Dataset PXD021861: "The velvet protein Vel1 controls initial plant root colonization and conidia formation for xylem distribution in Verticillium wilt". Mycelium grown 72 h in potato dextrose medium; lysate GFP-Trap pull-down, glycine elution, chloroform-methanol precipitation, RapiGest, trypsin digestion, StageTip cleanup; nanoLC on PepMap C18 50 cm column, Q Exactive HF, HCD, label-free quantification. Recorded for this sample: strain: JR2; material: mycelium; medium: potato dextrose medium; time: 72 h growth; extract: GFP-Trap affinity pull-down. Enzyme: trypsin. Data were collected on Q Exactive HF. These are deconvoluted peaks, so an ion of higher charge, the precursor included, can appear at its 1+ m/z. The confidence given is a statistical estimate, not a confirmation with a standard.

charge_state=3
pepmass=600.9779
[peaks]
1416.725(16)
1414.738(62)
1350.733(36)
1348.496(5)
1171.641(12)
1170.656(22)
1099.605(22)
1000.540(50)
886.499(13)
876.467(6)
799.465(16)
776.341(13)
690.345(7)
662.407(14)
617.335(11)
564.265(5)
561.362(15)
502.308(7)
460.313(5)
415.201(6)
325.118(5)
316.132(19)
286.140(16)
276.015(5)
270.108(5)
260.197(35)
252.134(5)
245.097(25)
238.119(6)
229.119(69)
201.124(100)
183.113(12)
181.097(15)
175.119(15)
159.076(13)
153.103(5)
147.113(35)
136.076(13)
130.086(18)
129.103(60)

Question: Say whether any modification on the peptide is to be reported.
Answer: Yes, oxidation on M6.

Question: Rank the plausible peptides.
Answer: VEGTPM(ox)AVNSHTTSIIK (99%)

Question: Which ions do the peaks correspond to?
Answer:
| m/z | ion |
|---|---|
| 129.103 | y1-H2O |
| 130.086 | y1-NH3 |
| 147.113 | y1 |
| 159.076 | internal GT |
| 201.124 | a2 |
| 229.119 | b2 |
| 245.097 | internal PM(ox) |
| 260.197 | y2 |
| 286.140 | b3 |
| 316.132 | internal PM(ox)A |
| 415.201 | internal PM(ox)AV |
| 460.313 | y4 |
| 561.362 | y5 |
| 662.407 | y6 |
| 799.465 | y7 |
| 886.499 | y8 |
| 1000.540 | y9 |
| 1099.605 | y10 |
| 1170.656 | y11 |
| 1350.733 | y13-CH4SO |
| 1414.738 | y13 |

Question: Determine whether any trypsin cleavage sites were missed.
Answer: It has none.

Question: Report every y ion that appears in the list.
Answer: y1, y2, y4, y5, y6, y7, y8, y9, y10, y11 and y13.

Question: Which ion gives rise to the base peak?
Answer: Identity of m/z 201.124: a2 - the first 2 residues (VE), charge 1+, minus CO.

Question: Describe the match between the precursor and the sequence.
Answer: With a calculated m/z of 600.9769, the error comes to +1.7 ppm.